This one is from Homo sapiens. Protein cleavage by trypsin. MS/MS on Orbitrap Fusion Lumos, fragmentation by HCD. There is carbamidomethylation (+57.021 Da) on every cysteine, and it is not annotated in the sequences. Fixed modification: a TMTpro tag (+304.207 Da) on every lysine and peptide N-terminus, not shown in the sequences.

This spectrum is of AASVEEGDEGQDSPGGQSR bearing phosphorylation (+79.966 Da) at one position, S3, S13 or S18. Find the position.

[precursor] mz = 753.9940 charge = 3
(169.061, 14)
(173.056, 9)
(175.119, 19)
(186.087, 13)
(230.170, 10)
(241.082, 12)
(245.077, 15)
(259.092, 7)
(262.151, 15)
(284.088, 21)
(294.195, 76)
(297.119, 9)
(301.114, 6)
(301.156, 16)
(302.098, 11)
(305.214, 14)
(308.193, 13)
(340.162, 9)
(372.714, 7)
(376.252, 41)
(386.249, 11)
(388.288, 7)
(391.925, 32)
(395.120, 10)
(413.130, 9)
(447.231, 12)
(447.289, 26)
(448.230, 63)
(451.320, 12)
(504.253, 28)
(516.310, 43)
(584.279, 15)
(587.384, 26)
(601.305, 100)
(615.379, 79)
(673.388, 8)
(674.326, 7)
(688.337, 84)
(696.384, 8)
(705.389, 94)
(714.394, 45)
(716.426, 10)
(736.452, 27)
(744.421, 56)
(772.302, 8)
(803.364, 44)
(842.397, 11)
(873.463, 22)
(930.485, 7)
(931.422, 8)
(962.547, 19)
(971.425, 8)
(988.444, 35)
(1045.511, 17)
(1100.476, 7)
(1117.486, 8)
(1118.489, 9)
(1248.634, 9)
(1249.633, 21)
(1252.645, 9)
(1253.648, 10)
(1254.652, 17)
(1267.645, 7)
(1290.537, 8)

Assigned site S3: AAS(+79.97)VEEGDEGQDSPGGQSR. The evidence from y7 at 688.337, y8 at 803.364 and y10 at 988.444 fits S3 and not S13. When tested against y6 at 601.305, y7 at 688.337 and y8 at 803.364, the placement at S3 holds and the placement at S18 does not.

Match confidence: 99%
Interpreted peaks: 173.056 -> int. GD, 175.119 -> y1, 186.087 -> int. GQ, 241.082 -> int. EE-H2O, 245.077 -> int. DE, 259.092 -> int. EE, 262.151 -> y2, 284.088 -> int. EGD-H2O, 301.114 -> int. GQD, 301.156 -> y6(2+), 302.098 -> int. EGD, 305.214 -> cleaved tag, 340.162 -> int. PGGQ, 376.252 -> b1, 447.231 -> y4, 447.289 -> b2, 504.253 -> y5, 516.310 -> b3-H3PO4, 584.279 -> y6-NH3, 601.305 -> y6, 615.379 -> b4-H3PO4, 688.337 -> y7, 744.421 -> b5-H3PO4, 803.364 -> y8, 842.397 -> b5, 873.463 -> b6-H3PO4, 930.485 -> b7-H3PO4, 931.422 -> y9, 988.444 -> y10, 1045.511 -> b8-H3PO4, 1117.486 -> y11, 1118.489 -> y11 M+1